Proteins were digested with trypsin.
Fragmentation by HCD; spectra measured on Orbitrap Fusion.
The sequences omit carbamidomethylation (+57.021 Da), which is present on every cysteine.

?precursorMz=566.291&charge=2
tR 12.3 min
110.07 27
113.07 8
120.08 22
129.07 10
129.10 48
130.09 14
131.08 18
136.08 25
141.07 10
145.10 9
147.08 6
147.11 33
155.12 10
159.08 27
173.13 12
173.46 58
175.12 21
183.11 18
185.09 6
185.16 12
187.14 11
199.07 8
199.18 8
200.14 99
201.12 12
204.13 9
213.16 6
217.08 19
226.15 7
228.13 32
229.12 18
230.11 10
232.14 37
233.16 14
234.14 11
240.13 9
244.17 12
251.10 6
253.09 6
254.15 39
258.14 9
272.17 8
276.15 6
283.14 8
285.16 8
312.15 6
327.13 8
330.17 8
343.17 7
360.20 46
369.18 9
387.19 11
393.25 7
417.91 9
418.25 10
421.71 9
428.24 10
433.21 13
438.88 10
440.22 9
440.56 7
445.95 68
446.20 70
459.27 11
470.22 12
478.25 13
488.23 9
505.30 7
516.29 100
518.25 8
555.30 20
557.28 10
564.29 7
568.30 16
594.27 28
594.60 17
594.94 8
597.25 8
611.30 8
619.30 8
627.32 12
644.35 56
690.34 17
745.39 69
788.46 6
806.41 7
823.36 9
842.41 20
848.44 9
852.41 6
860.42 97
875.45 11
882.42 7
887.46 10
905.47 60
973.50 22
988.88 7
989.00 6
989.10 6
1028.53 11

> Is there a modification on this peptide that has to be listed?
No modifications to list.

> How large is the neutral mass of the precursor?
1130.567 Da. Working: subtract the proton mass 1.00728 from the m/z, then multiply by 2.

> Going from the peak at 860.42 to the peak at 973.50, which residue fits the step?
A gap of 113.08 fits leucine or isoleucine (L/I), residue mass 113.08.

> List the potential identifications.
GTLDTQGVNAR
Confidence in the match: 99%
Next best: none

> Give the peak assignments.
131.08,a(2)
141.07,b(2)-H2O
159.08,b(2)
175.12,y(1)
244.17,a(3)
254.15,b(3)-H2O
285.16,int QGV
312.15,int TLD-H2O
330.17,int TLD
343.17,y(3)-NH3
360.20,y(3)
369.18,b(4)-H2O
387.19,b(4)
421.71,y(8)-H2O++
459.27,y(4)
470.22,b(5)-H2O
478.25,y(9)-H2O++
488.23,b(5)
516.29,y(5)
557.28,p-H2O++
627.32,y(6)-NH3
644.35,y(6)
745.39,y(7)
842.41,y(8)-H2O
860.42,y(8)
973.50,y(9)

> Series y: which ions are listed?
y1, y3, y4, y5, y6, y7, y8 and y9.

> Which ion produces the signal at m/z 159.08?
m/z 159.08: b(2), the first 2 residues (GT), charge 1+.

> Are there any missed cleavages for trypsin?
Missed cleavages: none.

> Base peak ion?
The peak at m/z 516.29 is assigned to y(5), which represents the last 5 residues (GVNAR), charge 1+.